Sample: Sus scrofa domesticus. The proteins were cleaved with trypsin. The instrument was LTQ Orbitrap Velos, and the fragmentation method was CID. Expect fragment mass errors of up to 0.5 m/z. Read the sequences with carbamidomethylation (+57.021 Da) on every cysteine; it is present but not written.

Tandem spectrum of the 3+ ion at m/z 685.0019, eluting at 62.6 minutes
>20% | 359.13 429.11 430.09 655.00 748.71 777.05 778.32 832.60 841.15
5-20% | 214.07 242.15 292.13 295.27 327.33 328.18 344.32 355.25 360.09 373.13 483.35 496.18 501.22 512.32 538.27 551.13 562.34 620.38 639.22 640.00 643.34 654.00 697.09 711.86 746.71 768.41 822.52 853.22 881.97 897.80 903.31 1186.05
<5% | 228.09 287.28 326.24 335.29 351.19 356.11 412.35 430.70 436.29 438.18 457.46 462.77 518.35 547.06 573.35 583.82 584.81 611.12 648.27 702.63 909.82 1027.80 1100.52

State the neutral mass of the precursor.
First m/z − 1.00728, then × 3: 2051.984 Da.

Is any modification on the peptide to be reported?
Nope.

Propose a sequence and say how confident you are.
DGSIQGPLSVHAIQEWCR (prob. 99%)

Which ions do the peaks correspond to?
y2 +CR (335.29), y5 +QEW (778.32), y10(2+) (643.34), y10(3+) (429.11), y12(2+) +PL (748.71), y13(2+) +G (777.05), y14(2+) +Q (841.15), y15(2+) +I (897.80), b4 (373.13), b5 +Q (501.22), b8 +GPL (768.41), b14(2+) (702.63), b3-H2O (242.15), b4-H2O (355.25), b4-H2O 13C (356.11)

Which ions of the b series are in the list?
b4, b5, b8 and b14.

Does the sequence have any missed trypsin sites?
None present.